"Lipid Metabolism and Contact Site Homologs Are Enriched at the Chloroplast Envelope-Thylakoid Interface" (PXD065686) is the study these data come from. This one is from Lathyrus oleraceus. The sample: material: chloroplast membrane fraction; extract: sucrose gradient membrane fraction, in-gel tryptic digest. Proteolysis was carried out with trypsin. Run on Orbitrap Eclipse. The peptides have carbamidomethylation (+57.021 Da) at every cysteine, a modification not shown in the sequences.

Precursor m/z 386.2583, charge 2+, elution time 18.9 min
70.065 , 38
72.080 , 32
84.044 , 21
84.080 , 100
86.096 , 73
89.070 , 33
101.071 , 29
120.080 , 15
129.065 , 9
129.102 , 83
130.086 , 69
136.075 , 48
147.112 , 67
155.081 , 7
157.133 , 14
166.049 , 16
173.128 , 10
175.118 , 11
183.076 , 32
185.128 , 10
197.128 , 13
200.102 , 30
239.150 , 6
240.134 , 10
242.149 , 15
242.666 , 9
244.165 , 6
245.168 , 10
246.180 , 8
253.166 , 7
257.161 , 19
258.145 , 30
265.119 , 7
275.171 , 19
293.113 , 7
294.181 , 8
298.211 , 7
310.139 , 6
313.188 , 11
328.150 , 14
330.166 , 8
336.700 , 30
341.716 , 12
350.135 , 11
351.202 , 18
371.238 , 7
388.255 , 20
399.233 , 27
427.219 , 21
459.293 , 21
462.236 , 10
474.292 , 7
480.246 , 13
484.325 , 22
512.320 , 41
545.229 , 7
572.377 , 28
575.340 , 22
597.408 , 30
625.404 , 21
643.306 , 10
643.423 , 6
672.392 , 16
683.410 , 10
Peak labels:
84.080 K-NH3 immonium
86.096 L/I immonium
129.102 y1-H2O
130.086 y1-NH3
147.112 y1
157.133 a2
185.128 b2
200.102 internal AGA
242.149 internal GAI
257.161 internal KAG
313.188 internal AGAI
388.255 y4
459.293 y5
484.325 a6
512.320 b6
597.408 a7
625.404 b7
What it could be:
1. IAKAGAIK (prob. 70%)
2. none of these (prob. 30%)
Probable co-eluting peptide: VPTEVVK (2+), giving b2 197.128, y2 246.180, b4 427.219, y4 474.292, y5 575.340, y6 672.392